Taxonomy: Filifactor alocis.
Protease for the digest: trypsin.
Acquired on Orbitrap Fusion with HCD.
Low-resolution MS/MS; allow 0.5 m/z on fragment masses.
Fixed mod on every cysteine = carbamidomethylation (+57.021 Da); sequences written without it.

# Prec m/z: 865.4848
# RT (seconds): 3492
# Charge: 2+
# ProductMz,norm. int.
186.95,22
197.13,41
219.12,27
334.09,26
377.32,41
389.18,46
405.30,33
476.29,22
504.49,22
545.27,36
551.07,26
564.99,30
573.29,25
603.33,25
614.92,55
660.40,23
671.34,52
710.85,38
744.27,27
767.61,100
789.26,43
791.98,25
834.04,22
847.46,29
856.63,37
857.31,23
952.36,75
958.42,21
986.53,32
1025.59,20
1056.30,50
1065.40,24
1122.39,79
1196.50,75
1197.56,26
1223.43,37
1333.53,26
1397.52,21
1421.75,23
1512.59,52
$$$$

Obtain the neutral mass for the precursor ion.
Applying (m/z − 1.00728) × 2 yields 1728.955 Da.

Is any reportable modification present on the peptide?
Negative.

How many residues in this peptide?
Its length is 17 residues.

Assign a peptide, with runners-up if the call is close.
PVISHGGGPAINQLLEK
Certainty: 99%
Other contenders: -

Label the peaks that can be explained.
767.61	y15 2+
1196.50	y12
614.92	b13 2+
671.34	b14 2+
389.18	y3
197.13	b2
710.85	y14 2+
856.63	prec-H2O 2+
986.53	b11
744.27	y6
1197.56	y12 isotope
1333.53	y13
551.07	b12 2+
573.29	b6-H2O
1065.40	y10-NH3
857.31	y7
504.49	y9-H2O 2+
958.42	a11
1025.59	y9

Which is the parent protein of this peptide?
Acetylglutamate kinase (argB, D6GTX9), residues 58 to 74.

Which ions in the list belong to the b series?
b2, b11, b12, b13 and b14.

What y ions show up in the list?
y3, y6, y7, y9, y12, y13, y14 and y15.

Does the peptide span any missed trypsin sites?
It has none.